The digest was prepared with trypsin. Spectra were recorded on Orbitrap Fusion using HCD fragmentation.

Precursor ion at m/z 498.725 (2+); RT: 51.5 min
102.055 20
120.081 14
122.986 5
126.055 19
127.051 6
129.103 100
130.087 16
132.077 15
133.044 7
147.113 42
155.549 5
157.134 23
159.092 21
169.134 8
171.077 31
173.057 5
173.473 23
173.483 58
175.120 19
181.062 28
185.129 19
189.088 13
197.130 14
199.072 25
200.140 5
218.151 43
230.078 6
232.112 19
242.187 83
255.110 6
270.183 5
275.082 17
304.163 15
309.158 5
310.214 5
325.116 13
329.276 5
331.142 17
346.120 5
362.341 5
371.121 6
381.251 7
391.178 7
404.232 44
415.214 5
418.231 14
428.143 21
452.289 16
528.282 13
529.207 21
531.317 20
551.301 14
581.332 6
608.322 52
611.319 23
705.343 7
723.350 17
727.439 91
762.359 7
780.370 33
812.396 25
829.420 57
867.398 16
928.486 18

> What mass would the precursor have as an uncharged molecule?
995.435 Da, obtained as 2 × (m/z − 1.00728).

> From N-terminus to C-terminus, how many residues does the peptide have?
9 residues in total.

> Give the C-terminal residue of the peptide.
Lysine [K].

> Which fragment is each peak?
y(1)-H2O = 129.103, y(5) = 608.322, y(3) = 404.232, y(2) = 218.151, y(1) = 147.113, y(7) = 780.370, b(2)-H2O = 199.072, imm. W = 159.092, b(5)-H2O = 428.143, a(1) = 102.055, y(6) = 723.350, y(8) = 867.398, y(1)-NH3 = 130.087, y(4) = 551.301, imm. F = 120.081, a(2) = 189.088, internal-GFW = 391.178, y(6)-H2O = 705.343, y(7)-H2O = 762.359, internal-GDG = 230.078, b(4)-H2O = 371.121, y(2)-H2O = 200.140

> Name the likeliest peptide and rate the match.
ESGDGFWAK
Estimated confidence: 99%

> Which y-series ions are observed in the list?
y1, y2, y3, y4, y5, y6, y7 and y8.

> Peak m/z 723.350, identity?
m/z 723.350 is labelled y(6), which refers to the last 6 residues (DGFWAK), charge 1+.